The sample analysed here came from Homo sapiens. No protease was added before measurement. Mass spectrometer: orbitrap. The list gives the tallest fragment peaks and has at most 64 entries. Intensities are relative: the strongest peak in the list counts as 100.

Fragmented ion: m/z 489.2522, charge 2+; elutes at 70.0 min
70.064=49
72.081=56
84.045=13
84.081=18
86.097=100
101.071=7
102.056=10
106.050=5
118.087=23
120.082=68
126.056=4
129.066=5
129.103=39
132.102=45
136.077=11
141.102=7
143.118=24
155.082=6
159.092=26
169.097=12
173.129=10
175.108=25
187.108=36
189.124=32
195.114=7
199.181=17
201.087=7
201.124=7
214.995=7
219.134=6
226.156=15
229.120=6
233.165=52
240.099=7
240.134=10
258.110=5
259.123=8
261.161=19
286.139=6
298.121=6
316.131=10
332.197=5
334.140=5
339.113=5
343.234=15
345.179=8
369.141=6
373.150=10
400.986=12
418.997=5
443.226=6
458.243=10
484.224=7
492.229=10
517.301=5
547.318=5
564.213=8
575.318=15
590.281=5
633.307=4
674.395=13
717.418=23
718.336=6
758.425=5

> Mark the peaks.
- 84.045: immonium E-H2O
- 86.097: immonium L/I
- 101.071: immonium Q
- 102.056: immonium E
- 120.082: immonium F
- 132.102: y1
- 189.124: y2
- 233.165: a2
- 261.161: b2
- 332.197: b3
- 443.226: b4-H2O
- 590.281: b5
- 718.336: b6

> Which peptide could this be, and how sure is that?
FLAEEQAGL
Estimated confidence: very strong